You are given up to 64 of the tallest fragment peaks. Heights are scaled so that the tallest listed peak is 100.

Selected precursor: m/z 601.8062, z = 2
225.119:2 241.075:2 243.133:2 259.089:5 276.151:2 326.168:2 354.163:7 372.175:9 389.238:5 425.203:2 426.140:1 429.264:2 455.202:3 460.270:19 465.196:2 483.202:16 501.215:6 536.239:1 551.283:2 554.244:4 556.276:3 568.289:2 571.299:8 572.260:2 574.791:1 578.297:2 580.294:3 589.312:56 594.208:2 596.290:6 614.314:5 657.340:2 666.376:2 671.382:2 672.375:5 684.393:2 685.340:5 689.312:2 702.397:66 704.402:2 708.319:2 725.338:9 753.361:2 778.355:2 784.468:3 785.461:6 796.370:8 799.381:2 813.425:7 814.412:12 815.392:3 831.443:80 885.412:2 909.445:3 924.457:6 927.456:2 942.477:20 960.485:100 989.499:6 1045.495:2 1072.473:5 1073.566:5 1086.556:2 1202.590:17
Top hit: ELEELEALEK
Reliability: 99%
Other possibilities: none found
Modified residues: none
Chemical formula: C52H87N11O21
Bond coverage: 8 of 9
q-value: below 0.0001
Organism: Periconia digitata
Observed mass: 1201.598 Da
Explained peaks: y8 960.485; y7 831.443; y6 702.397; y5 589.312; y8-H2O 942.477; y4 460.270; b4-H2O 483.202; y7-NH3 814.412; b6-H2O 725.338; b3 372.175; y5-H2O 571.299; b7-H2O 796.370; b3-H2O 354.163; y7-H2O 813.425; b5-H2O 596.290; b4 501.215; int EE 259.089; y9 1073.566; y3 389.238; b8-H2O 909.445; b2-H2O 225.119; y2 276.151; b2 243.133; b8 927.456; y6-H2O 684.393

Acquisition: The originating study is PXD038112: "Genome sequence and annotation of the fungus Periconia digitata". organism=Periconia digitata. For digestion, trypsin was used. The instrument in this experiment was timsTOF Pro.